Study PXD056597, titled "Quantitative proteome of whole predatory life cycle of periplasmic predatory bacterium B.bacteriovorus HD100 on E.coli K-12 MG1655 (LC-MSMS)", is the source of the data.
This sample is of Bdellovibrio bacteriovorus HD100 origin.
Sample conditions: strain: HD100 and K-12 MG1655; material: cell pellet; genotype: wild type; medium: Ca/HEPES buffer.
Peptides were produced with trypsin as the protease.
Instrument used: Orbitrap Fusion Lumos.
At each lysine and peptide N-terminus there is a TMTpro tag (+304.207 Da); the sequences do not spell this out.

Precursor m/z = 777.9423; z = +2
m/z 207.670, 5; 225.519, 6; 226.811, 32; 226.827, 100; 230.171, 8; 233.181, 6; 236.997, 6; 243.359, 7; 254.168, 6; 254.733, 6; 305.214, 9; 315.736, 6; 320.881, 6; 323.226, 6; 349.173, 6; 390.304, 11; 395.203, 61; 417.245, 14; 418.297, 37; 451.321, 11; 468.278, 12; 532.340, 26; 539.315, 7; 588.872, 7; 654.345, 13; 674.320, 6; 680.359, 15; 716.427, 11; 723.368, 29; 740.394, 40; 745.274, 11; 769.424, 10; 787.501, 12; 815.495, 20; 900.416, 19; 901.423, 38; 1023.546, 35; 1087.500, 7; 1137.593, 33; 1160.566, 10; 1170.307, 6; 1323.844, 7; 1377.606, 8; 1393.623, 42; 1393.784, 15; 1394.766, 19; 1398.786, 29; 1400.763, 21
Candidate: INPSVPPELER (confidence 98%)
Modifications: only the fixed ones
Chemical formula: C63[13C]7H116N16[15N]2O21
Calculated monoisotopic mass: 1553.8738 Da
Precursor mass error: -2.4 ppm
Share of listed intensity explained: 34%
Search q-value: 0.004
Species: Bdellovibrio bacteriovorus
Measured neutral mass: 1553.870 Da
Stretches of unproven order: P3-S4, P6-E8, L9-R11
Ion assignments:
305.21	intact tag
390.30	a1
417.25	y3
418.30	b1
532.34	b2
716.43	b4
723.37	y6-NH3
740.39	y6
769.42	precursor-NH3++
787.50	a5
815.50	b5
1023.55	y9
1137.59	y10